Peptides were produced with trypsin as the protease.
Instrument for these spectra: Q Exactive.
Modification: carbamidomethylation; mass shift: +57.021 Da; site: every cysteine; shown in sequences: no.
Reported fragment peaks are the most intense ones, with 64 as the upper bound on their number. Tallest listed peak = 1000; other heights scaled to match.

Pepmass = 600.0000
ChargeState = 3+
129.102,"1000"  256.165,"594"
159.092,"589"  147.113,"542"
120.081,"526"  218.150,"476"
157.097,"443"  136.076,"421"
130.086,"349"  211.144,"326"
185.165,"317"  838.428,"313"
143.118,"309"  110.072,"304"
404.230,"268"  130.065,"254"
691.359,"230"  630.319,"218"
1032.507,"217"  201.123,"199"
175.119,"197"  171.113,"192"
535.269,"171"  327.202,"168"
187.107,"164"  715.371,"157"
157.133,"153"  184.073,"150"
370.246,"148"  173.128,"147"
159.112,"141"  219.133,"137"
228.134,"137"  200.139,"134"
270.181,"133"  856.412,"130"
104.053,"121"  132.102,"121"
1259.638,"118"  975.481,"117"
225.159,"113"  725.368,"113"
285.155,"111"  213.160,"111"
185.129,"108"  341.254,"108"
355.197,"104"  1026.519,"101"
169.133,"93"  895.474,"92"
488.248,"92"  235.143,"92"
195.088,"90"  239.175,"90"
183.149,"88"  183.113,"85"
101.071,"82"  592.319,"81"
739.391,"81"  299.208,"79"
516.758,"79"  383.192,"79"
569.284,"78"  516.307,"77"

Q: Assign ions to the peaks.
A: 147.113 is y1 +K; 218.150 is y2 +A; 404.230 is y3 +W; 535.269 is y4 +M; 691.359 is y6 +GV; 838.428 is y7 +F; 975.481 is y8 +H; 488.248 is y8++; 1032.507 is y9 +G; 516.758 is y9++; 1259.638 is y12 +GGL; 630.319 is y12++; 715.371 is y14++ +GL; 157.097 is b2 +VG; 256.165 is b3 +V; 130.086 is y1-NH3; 200.139 is y2-H2O; 201.123 is y2-NH3; 129.102 is a2; 143.118 is internal IG-CO; 171.113 is internal IG; 185.165 is internal VI-CO; 195.088 is internal GH; 213.160 is internal VI; 228.134 is internal GLG; 270.181 is internal GVI; 285.155 is internal GLGG; 327.202 is internal GVIG; 104.053 is M immonium; 110.072 is H immonium; 120.081 is F immonium; 159.092 is W immonium

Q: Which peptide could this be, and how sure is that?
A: VGVIGLGGLGHFGVMWAK [99%]

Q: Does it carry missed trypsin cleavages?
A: None were missed.

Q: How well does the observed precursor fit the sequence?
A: Using the theoretical m/z of 599.9993, one obtains an error of +1.2 ppm.